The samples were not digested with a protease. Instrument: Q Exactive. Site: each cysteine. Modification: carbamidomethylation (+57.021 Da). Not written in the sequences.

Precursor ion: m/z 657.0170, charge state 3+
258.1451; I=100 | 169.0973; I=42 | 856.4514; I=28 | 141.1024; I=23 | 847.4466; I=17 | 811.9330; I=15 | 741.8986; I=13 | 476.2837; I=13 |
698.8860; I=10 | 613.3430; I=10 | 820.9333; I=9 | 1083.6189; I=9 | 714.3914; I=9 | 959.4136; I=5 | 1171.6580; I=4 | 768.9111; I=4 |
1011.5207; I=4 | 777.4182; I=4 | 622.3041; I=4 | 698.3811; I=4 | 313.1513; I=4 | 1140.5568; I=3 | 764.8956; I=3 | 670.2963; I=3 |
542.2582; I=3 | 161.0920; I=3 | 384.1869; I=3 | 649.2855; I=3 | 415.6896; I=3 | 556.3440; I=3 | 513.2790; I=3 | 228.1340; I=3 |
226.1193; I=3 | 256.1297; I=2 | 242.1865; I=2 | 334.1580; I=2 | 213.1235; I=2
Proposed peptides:
1. IKADKADKAAASGPASASAPAA, fairly high, 90%
Mods: none | Formula: C83H141N25O30 | Calculated mass: 1968.0276 Da | Matched intensity: 76% | Cleavages seen: 9 of 21 | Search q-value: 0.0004 | Species: Mus musculus | Measured neutral mass: 1968.029 Da | Order not shown by the fragments: I1-K2, A3-K5, A6-A11, S12-A15
Matched peaks:
161.0920: y2
258.1451: y3
242.1865: b2
556.3440: b5
1083.6189: b11
698.3811: b15++
741.8986: b16++
777.4182: b17++
820.9333: b18++
856.4514: b19++
768.9111: b17-NH3++
811.9330: b18-H2O++
847.4466: b19-H2O++
141.1024: int. PA-CO
169.0973: int. PA
226.1193: int. GPA
256.1297: int. PAS
313.1513: int. ASGP